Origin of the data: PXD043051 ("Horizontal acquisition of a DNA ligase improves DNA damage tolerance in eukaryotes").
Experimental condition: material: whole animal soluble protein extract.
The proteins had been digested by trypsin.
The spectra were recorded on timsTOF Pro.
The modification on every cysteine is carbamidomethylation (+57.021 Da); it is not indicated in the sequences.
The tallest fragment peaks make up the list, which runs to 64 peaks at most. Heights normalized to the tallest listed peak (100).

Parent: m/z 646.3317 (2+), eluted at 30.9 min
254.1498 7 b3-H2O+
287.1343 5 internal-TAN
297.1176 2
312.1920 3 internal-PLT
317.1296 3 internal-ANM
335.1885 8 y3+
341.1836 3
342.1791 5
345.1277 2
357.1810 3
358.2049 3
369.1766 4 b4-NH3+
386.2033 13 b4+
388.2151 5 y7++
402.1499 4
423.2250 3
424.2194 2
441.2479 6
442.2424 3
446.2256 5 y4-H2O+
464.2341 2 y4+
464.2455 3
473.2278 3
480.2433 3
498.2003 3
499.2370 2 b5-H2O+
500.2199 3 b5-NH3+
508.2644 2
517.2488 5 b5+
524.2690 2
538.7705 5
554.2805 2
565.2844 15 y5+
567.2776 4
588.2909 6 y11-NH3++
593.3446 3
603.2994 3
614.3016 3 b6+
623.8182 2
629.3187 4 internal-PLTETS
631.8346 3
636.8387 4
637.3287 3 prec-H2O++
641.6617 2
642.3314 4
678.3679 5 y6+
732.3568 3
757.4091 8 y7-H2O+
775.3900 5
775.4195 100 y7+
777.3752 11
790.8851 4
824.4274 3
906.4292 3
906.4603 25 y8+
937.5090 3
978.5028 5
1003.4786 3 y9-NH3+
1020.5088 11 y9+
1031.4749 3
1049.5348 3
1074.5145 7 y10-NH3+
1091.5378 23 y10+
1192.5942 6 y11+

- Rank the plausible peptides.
  VTANMPLTETSK
P(correct): 99%
Competing matches: none in contention

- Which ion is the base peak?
  It is y7+ at m/z 775.4195: the last 7 residues (PLTETSK), charge 1+.

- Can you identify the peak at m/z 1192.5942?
  The peak at m/z 1192.5942 is y11+: the last 11 residues (TANMPLTETSK), charge 1+.

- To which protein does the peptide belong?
  Charged multivesicular body protein 1b (EDS130_LOCUS3637, A0A813R9B5, Adineta ricciae), residues 100 to 111; the same sequence is also encoded elsewhere (other genes: 11).

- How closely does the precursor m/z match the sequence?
  m/z calculated: 646.3318. Resulting error: -0.1 ppm.